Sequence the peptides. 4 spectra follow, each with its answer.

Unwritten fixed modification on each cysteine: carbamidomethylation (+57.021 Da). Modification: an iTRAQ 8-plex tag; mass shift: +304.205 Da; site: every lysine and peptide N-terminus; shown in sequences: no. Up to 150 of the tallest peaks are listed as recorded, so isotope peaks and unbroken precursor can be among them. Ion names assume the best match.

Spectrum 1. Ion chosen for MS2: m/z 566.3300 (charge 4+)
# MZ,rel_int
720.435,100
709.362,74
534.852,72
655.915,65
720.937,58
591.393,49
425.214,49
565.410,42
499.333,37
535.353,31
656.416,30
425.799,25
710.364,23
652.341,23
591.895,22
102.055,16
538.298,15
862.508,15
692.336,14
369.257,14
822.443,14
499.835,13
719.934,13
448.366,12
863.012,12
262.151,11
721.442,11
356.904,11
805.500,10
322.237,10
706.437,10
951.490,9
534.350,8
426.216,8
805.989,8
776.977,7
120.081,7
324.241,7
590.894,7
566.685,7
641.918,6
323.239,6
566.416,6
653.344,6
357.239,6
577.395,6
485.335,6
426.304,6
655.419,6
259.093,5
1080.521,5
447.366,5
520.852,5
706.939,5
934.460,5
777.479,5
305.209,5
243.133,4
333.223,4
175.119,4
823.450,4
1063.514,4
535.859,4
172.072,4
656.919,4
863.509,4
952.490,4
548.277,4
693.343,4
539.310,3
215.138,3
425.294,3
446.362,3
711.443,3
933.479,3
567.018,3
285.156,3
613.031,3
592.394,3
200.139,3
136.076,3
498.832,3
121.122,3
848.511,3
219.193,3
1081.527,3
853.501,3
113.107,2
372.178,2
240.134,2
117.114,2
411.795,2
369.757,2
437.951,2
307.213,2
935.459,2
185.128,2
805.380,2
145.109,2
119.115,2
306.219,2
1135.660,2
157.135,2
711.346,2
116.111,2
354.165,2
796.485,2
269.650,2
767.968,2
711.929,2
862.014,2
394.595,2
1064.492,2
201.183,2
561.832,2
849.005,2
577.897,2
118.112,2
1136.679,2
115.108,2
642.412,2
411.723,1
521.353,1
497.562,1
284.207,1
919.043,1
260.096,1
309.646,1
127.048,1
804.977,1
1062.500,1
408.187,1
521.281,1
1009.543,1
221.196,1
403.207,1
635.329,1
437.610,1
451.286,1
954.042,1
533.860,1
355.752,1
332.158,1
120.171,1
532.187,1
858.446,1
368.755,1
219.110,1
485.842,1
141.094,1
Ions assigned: 102.06 is imm(E) | 113.11 is reporter | 115.11 is reporter | 116.11 is reporter | 117.11 is reporter | 118.11 is reporter | 119.12 is reporter | 121.12 is reporter | 136.08 is imm(Y) | 172.07 is internal-GN | 175.12 is y1 | 185.13 is internal-AL | 215.14 is internal-LE-CO | 219.11 is internal-FA | 243.13 is internal-LE | 259.09 is internal-EE | 260.10 is internal-EE isotope | 262.15 is y2 | 269.65 is y4 2+ | 285.16 is internal-LGN | 305.21 is intact tag | 369.26 is b1 2+ | 369.76 is b1 2+ isotope | 403.21 is y7-NH3 2+ | 408.19 is y3-NH3 | 411.72 is y7 2+ | 425.21 is y3 | 425.80 is b2 2+ | 426.22 is y3 isotope | 426.30 is b2 2+ isotope | 499.33 is b3 2+ | 499.84 is b3 2+ isotope | 521.28 is y4-NH3 | 534.85 is b4 2+ | 535.35 is b4 2+ isotope | 535.86 is b4 2+ 2nd isotope | 538.30 is y4 | 561.83 is prec-NH3 4+ | 591.39 is b5 2+ | 591.90 is b5 2+ isotope | 592.39 is b5 2+ 2nd isotope | 652.34 is y5 | 653.34 is y5 isotope | 655.92 is b6 2+ | 656.42 is b6 2+ isotope | 656.92 is b6 2+ 2nd isotope | 692.34 is y6-NH3 | 693.34 is y6-NH3 isotope | 709.36 is y6 | 710.36 is y6 isotope | 711.44 is b7-H2O 2+ | 711.93 is b7-NH3 2+ | 720.44 is b7 2+ | 720.94 is b7 2+ isotope | 721.44 is b7 2+ 2nd isotope | 767.97 is b8-H2O 2+ | 776.98 is b8 2+ | 777.48 is b8 2+ isotope | 796.49 is b9-H2O 2+ | 805.50 is b9 2+ | 822.44 is y7 | 823.45 is y7 isotope | 853.50 is b10-H2O 2+ | 862.51 is b10 2+ | 863.01 is b10 2+ isotope | 863.51 is b10 2+ 2nd isotope | 919.04 is b11 2+ | 933.48 is y8-H2O | 934.46 is y8-NH3 | 935.46 is y8-NH3 isotope | 951.49 is y8 | 952.49 is y8 isotope | 1062.50 is y9-H2O | 1063.51 is y9-NH3 | 1080.52 is y9 | 1081.53 is y9 isotope
Putative IDs:
1) KLFALEELGNIYSR picked at isotope +1 - secure, 99%

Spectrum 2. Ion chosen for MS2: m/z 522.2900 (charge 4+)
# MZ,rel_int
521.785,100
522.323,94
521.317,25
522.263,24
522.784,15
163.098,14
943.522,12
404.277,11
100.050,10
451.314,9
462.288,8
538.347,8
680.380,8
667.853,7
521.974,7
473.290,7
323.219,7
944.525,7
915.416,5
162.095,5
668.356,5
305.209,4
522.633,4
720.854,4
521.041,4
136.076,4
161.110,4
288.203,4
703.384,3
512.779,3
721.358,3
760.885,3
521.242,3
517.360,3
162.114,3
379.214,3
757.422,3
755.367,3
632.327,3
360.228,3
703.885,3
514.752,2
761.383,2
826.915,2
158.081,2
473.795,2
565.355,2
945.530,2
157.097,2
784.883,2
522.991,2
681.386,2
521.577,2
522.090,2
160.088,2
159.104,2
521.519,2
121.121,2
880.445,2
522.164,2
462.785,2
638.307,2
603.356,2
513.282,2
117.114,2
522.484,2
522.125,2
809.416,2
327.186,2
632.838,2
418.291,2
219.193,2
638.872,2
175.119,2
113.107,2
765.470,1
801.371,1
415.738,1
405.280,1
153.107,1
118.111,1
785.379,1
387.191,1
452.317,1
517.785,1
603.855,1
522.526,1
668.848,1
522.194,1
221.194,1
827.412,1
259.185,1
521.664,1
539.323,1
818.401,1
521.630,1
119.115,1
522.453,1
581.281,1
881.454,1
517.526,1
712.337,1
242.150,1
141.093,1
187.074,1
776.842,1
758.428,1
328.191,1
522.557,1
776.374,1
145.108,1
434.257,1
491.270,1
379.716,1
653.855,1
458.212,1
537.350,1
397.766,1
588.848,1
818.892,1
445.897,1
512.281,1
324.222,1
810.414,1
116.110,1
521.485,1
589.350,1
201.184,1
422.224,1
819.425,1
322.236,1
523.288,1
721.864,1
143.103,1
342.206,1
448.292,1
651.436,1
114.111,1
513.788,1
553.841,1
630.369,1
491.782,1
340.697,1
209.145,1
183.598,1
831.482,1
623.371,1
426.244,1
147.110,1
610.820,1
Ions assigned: 113.11 is reporter | 114.11 is reporter | 116.11 is reporter | 117.11 is reporter | 118.11 is reporter | 119.12 is reporter | 121.12 is reporter | 305.21 is intact tag | 340.70 is y3 2+ | 404.28 is b1 | 405.28 is b1 isotope | 451.31 is y1 | 452.32 is y1 isotope | 517.36 is b2 | 517.53 is prec-H2O 4+ | 517.79 is prec-NH3 4+ | 565.36 is y2 | 632.33 is b8 2+ | 667.85 is b9 2+ | 668.36 is b9 2+ isotope | 680.38 is y3 | 681.39 is y3 isotope | 703.38 is b10 2+ | 703.89 is b10 2+ isotope | 712.34 is y10-NH3 2+ | 720.85 is y10 2+ | 721.36 is y10 2+ isotope | 721.86 is y10 2+ 2nd isotope | 760.89 is b11 2+ | 761.38 is b11 2+ isotope | 776.37 is y11-NH3 2+ | 784.88 is y11 2+ | 785.38 is y11 2+ isotope | 831.48 is b5
Putative IDs:
1) VLQGEREM(+15.99)AADNK picked at isotope +1 - secure, 99%

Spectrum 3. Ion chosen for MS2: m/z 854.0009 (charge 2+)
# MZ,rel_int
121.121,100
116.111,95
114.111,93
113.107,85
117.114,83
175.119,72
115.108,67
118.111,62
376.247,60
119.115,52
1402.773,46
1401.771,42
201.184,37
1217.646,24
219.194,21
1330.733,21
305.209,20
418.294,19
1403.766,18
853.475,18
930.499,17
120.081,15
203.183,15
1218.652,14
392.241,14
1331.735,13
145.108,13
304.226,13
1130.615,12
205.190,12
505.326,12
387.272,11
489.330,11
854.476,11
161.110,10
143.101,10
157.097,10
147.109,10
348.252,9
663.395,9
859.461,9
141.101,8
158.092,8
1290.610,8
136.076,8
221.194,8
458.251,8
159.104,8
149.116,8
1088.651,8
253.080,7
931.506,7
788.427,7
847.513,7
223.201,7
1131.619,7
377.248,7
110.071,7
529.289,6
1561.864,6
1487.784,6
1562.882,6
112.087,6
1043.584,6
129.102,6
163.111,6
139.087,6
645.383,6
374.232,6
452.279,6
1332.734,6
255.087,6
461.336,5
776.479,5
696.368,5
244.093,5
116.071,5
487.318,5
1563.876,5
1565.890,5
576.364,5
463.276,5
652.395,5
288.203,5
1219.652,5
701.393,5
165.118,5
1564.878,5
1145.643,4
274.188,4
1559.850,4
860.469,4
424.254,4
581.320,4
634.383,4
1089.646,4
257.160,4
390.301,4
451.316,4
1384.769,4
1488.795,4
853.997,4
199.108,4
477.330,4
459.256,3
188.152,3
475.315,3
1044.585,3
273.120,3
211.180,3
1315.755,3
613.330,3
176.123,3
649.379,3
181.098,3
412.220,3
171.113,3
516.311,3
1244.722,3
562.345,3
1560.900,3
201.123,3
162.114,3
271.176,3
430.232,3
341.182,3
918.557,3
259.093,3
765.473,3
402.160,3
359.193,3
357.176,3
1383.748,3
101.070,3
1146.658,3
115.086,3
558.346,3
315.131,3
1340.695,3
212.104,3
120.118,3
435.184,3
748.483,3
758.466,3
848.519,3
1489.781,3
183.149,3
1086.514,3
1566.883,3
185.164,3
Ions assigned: 112.09 is imm(R-NH3) | 113.11 is reporter | 114.11 is reporter | 115.11 is reporter | 116.11 is reporter | 117.11 is reporter | 118.11 is reporter | 119.12 is reporter | 120.12 is reporter | 121.12 is reporter | 158.09 is y1-NH3 | 175.12 is y1 | 176.12 is y1 isotope | 257.16 is y2-NH3 | 273.12 is internal-SAN | 274.19 is y2 | 315.13 is internal-ANE | 348.25 is a1 | 357.18 is internal-NEL | 359.19 is internal-SSIA | 376.25 is b1 | 377.25 is b1 isotope | 387.27 is y3 | 402.16 is internal-SANE | 430.23 is y8 2+ | 461.34 is a2 | 489.33 is b2 | 516.31 is y4 | 558.35 is b3-H2O | 576.36 is b3 | 613.33 is y5-NH3 | 645.38 is b4-H2O | 663.40 is b4 | 701.39 is y6 | 748.48 is a5 | 758.47 is b5-H2O | 776.48 is b5 | 788.43 is y7 | 847.51 is b6 | 848.52 is b6 isotope | 859.46 is y8 | 860.47 is y8 isotope | 918.56 is b7 | 930.50 is y9 | 931.51 is y9 isotope | 1043.58 is y10 | 1044.59 is y10 isotope | 1130.62 is y11 | 1131.62 is y11 isotope | 1217.65 is y12 | 1218.65 is y12 isotope | 1219.65 is y12 2nd isotope | 1330.73 is y13 | 1331.74 is y13 isotope | 1332.73 is y13 2nd isotope
Putative IDs:
1) ALSSIAASANELVR picked at isotope +1 - secure, 99%

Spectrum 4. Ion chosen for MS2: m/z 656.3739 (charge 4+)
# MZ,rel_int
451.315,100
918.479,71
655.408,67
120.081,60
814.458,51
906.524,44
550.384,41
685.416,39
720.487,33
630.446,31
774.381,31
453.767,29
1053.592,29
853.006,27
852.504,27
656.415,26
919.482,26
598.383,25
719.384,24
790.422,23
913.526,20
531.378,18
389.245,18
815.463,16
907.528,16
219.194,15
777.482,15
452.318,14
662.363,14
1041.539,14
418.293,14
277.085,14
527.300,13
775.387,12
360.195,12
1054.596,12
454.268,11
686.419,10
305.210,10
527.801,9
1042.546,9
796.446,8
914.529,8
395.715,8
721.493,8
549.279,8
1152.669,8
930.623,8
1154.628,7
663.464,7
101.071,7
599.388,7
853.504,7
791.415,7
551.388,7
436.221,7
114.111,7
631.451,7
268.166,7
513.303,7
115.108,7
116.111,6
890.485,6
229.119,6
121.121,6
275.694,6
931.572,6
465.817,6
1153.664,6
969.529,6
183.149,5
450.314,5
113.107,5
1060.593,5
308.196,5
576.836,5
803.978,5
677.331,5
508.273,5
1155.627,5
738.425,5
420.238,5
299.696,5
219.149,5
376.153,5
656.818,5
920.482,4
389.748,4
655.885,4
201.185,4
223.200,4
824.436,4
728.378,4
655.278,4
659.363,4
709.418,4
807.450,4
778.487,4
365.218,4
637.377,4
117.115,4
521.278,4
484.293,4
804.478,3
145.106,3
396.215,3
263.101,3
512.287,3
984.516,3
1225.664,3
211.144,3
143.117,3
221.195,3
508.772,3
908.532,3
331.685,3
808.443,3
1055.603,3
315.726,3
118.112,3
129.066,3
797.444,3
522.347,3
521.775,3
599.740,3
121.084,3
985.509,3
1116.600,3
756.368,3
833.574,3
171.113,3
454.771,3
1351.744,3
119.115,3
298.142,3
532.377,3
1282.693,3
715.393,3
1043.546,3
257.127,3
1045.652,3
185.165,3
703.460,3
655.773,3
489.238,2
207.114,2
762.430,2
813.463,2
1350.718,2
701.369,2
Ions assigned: 101.07 is imm(Q) | 113.11 is reporter | 114.11 is reporter | 115.11 is reporter | 116.11 is reporter | 117.12 is reporter | 118.11 is reporter | 119.12 is reporter | 121.12 is reporter | 268.17 is internal-PLG | 275.69 is y2 2+ | 305.21 is intact tag | 308.20 is internal-PPL | 365.22 is internal-PPLG | 420.24 is b1 | 451.32 is y1 | 452.32 is y1 isotope | 465.82 is y6 2+ | 512.29 is internal-PPLGF | 521.28 is a2 | 532.38 is y2-H2O | 549.28 is b2 | 550.38 is y2 | 551.39 is y2 isotope | 662.36 is b3 | 663.46 is y3 | 677.33 is internal-PLGFFD | 701.37 is b4-H2O | 703.46 is y4-NH3 | 719.38 is b4 | 720.49 is y4 | 721.49 is y4 isotope | 762.43 is a5 | 790.42 is b5 | 803.98 is y12 2+ | 804.48 is y12 2+ isotope | 833.57 is y5 | 852.50 is y13 2+ | 853.01 is y13 2+ isotope | 853.50 is y13 2+ 2nd isotope | 890.49 is a6 | 918.48 is b6 | 919.48 is b6 isotope | 920.48 is b6 2nd isotope | 930.62 is y6 | 1045.65 is y7 | 1225.66 is b9 | 1282.69 is b10
Putative IDs:
1) DELGAQPPLGFFDPLGLVK picked at isotope +1 - secure, 99%

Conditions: The sample was obtained from Phaeodactylum tricornutum. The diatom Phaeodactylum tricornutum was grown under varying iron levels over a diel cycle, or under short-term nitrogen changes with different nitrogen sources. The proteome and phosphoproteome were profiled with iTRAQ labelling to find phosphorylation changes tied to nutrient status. The protease used was trypsin. Measured on LTQ Orbitrap Velos.